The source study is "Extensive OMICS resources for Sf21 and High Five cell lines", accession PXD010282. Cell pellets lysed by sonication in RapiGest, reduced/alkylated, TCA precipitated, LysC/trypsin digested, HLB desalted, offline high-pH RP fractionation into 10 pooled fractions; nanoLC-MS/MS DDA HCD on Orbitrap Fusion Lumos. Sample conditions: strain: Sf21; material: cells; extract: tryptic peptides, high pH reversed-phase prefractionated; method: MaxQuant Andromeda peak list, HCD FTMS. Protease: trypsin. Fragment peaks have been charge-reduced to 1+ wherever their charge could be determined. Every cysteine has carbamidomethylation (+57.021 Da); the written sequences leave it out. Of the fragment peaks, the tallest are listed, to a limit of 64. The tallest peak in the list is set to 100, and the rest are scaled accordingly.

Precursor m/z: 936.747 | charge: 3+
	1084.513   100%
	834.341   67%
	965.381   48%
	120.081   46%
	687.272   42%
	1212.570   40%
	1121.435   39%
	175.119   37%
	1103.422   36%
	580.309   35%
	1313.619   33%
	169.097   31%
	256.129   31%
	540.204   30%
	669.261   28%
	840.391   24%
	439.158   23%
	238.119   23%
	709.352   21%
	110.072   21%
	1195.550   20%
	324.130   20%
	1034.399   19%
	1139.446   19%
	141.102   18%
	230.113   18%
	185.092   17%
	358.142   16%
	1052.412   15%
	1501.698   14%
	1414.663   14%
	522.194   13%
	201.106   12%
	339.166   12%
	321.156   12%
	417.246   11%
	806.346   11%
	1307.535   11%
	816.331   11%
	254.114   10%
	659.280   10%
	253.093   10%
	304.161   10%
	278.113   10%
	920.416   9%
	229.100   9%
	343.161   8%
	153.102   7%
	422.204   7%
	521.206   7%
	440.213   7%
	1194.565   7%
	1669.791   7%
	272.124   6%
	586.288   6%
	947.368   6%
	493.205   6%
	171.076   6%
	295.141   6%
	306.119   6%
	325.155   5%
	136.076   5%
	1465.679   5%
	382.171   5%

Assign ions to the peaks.
175.119 y1+, 304.161 y2+, 417.246 y3+, 580.309 y4+, 709.352 y5+, 840.391 y6+, 1084.513 y8+, 1212.570 y9+, 1313.619 y10+, 1414.663 y11+, 1501.698 y12+, 1669.791 y14+, 324.130 b3+, 439.158 b4+, 540.204 b5+, 687.272 b6+, 834.341 b7+, 965.381 b8+, 1052.412 b9+, 1139.446 b10+, 1307.535 b12+, 920.416 y7-NH3+, 1194.565 y9-H2O+, 1195.550 y9-NH3+, 306.119 b3-H2O+, 522.194 b5-H2O+, 669.261 b6-H2O+, 816.331 b7-H2O+, 947.368 b8-H2O+, 1034.399 b9-H2O+, 1121.435 b10-H2O+, 659.280 a6+, 806.346 a7+, 141.102 internal PA-CO, 169.097 internal PA, 185.092 internal SP, 201.106 internal PM-CO, 229.100 internal PM, 230.113 internal TQ, 238.119 internal SPA-H2O, 253.093 internal HD, 254.114 internal SSP-H2O, 256.129 internal SPA, 272.124 internal SSP, 343.161 internal SSPA, 358.142 internal PME, 521.206 internal PMEY, 110.072 imm. H, 120.081 imm. F, 136.076 imm. Y

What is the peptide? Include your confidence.
DAHDTFFMSSPASTTQFPMEYLER - 0.99

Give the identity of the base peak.
m/z 1084.513 = y8+; the last 8 residues (FPMEYLER), charge 1+.